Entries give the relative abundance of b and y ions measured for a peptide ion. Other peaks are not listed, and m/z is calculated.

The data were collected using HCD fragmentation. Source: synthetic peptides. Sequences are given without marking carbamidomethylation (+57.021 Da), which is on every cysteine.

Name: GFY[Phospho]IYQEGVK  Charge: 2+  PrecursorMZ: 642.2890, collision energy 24
[147.113,15] "y1"; [205.097,30] "b2"; [246.181,3] "y2"; [303.203,14] "y3"
[432.245,19] "y4"; [448.127,100] "b3"; [540.244,5] "y8 2+"; [560.304,28] "y5"
[561.211,35] "b4"; [613.778,23] "y9 2+"; [723.367,80] "y6"; [724.274,8] "b5"
[836.451,61] "y7"; [852.333,5] "b6"; [981.375,4] "b7"; [1038.397,2] "b8"
[1079.481,77] "y8"; [1137.465,5] "b9"

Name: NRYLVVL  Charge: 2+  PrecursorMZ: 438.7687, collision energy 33
[132.102,26] "y1"; [231.170,16] "y2"; [271.151,6] "b2"; [434.215,10] "b3"
[547.299,48] "b4"; [646.367,100] "b5"; [745.436,25] "b6"

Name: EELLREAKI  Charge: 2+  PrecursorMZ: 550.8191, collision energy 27
[132.102,27] "y1"; [259.092,59] "b2"; [260.197,44] "y2"; [331.234,40] "y3"
[372.177,20] "b3"; [421.777,28] "y7 2+"; [460.277,7] "y4"; [485.272,100] "b8 2+"
[486.298,29] "y8 2+"; [616.378,27] "y5"; [641.362,14] "b5"; [729.462,51] "y6"
[770.404,52] "b6"; [841.441,99] "b7"; [842.546,47] "y7"; [969.536,52] "b8"
[971.588,5] "y8"

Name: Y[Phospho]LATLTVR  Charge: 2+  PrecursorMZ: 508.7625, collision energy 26
[175.119,6] "y1"; [274.187,6] "y2"; [357.121,38] "b2"; [375.235,25] "y3"
[428.158,10] "b3"; [488.319,26] "y4"; [529.206,7] "b4"; [589.367,55] "y5"
[642.290,1] "b5"; [660.404,100] "y6"; [773.488,5] "y7"

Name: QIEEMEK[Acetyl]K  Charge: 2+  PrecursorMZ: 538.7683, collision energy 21
[147.113,27] "y1"; [242.150,34] "b2"; [317.218,35] "y2"; [371.193,7] "b3"
[418.197,29] "y6 2+"; [446.261,51] "y3"; [474.739,3] "y7 2+"; [500.235,3] "b4"
[577.301,78] "y4"; [706.344,72] "y5"; [760.318,3] "b6"; [835.387,100] "y6"
[930.424,7] "b7"; [948.471,4] "y7"